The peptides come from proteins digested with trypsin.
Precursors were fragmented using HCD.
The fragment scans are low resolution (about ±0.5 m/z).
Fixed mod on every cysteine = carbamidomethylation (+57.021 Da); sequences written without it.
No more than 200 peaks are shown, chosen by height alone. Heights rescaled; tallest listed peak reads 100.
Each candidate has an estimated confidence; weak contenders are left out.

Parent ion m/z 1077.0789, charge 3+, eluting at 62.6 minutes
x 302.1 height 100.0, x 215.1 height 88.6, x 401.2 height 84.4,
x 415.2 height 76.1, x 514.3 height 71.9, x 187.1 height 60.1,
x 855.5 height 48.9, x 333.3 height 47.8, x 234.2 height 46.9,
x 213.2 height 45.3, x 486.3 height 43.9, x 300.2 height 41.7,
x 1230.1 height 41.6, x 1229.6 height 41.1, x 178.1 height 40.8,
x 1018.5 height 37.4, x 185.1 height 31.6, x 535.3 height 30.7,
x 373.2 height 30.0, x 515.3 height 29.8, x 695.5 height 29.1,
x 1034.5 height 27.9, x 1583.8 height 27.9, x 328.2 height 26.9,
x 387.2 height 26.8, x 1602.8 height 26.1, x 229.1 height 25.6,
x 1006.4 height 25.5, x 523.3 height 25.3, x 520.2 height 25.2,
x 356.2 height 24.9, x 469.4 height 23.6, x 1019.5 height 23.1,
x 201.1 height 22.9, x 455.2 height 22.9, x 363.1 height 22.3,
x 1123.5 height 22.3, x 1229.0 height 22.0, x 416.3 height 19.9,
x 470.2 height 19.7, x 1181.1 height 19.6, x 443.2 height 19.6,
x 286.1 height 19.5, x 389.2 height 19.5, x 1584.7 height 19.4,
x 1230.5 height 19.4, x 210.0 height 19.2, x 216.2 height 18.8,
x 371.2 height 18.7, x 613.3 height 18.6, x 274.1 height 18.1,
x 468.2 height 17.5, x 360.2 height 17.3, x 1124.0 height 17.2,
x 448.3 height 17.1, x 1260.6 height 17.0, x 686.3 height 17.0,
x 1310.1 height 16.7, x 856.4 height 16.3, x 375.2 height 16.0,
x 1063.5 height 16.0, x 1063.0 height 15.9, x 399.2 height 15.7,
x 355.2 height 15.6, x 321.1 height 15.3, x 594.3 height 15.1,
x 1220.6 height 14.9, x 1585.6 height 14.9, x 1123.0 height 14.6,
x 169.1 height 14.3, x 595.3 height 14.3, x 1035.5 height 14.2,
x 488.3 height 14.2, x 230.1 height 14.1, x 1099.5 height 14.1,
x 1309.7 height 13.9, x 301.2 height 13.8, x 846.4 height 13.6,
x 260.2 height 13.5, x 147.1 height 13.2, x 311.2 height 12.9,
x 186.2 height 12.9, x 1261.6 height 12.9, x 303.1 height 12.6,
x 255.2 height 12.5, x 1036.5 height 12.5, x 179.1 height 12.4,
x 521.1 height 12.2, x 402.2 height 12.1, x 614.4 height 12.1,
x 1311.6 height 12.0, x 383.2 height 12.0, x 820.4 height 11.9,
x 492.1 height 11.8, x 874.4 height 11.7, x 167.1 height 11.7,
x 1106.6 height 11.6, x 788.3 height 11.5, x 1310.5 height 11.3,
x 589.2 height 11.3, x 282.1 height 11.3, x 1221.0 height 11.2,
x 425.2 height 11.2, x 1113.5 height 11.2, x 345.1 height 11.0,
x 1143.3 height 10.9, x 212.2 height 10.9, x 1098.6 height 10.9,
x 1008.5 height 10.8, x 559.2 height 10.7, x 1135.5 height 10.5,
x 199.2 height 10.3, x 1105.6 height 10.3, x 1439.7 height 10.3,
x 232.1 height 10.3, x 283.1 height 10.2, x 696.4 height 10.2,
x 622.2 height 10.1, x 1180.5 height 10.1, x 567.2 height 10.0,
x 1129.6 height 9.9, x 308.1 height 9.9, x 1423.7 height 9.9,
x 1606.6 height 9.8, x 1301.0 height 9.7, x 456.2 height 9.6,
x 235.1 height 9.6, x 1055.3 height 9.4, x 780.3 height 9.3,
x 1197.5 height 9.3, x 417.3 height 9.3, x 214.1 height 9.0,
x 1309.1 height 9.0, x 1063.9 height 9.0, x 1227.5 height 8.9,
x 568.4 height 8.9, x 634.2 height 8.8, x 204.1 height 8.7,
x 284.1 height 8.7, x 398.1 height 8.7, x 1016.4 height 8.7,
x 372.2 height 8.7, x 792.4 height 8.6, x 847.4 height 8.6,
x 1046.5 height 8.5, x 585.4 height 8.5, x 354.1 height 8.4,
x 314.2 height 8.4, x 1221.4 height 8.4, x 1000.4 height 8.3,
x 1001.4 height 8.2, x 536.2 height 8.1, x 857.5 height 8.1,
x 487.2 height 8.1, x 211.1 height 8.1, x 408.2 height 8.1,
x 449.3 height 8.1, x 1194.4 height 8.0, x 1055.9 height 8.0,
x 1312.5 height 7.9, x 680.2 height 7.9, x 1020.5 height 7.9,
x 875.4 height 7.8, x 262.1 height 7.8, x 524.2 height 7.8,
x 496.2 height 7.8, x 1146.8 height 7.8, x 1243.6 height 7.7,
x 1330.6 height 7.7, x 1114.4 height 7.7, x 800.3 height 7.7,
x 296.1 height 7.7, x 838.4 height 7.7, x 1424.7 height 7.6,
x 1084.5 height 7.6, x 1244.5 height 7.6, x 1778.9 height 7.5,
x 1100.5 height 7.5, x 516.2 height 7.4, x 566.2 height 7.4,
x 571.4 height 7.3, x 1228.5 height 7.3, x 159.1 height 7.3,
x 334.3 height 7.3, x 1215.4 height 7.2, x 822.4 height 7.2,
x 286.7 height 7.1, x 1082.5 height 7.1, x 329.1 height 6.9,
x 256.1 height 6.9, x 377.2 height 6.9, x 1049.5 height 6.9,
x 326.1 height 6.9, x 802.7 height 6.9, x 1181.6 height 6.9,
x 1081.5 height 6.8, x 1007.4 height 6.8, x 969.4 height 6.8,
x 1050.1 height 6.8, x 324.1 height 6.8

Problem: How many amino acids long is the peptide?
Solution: A total of 26 residues.

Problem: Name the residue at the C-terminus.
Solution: Lysine, written K.

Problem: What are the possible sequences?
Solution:
#1 VDADLVCPDFCCGHCYNQYCCSDVSK [0.99]

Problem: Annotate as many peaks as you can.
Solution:
147.1	y1
187.1	a2
215.1	b2
234.2	y2
286.1	b3
333.3	y3
373.2	a4
383.2	b4-H2O
401.2	b4
402.2	b4 isotope
448.3	y4
486.3	a5
496.2	b5-H2O
514.3	b5
515.3	b5 isotope
535.3	y5
536.2	y5 isotope
613.3	b6
695.5	y6
696.4	y6 isotope
838.4	y7-NH3
855.5	y7
856.4	y7 isotope
969.4	y15^2+
1018.5	y8
1019.5	y8 isotope
1049.5	y16^2+
1106.6	b18^2+
1123.0	y17^2+
1180.5	y18^2+
1229.0	y19^2+
1243.6	y10-NH3
1244.5	y10-NH3 isotope
1260.6	y10
1261.6	y10 isotope
1309.1	y20^2+
1423.7	y11
1424.7	y11 isotope
1583.8	y12
1584.7	y12 isotope